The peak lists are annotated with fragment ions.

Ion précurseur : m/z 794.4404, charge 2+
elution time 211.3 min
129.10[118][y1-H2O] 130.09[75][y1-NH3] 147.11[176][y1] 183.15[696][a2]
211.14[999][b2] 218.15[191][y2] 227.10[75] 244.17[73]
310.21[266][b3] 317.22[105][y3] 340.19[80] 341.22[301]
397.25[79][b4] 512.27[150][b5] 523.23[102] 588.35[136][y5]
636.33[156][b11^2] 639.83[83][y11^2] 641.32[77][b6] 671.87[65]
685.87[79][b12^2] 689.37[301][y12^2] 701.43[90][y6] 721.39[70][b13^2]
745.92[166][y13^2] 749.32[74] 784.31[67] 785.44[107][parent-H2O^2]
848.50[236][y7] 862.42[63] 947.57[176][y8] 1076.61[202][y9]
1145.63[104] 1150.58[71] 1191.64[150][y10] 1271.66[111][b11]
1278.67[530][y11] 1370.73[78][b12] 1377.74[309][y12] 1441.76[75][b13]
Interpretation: PLVSDEVFIRDVAK (0.99)
Chemical formula: C72H118N18O22
Mass error: -0.4 ppm
Intensity explained: 85%
Taxon: Homo sapiens

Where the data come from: The specimen is from Homo sapiens. Ions fragmented via HCD.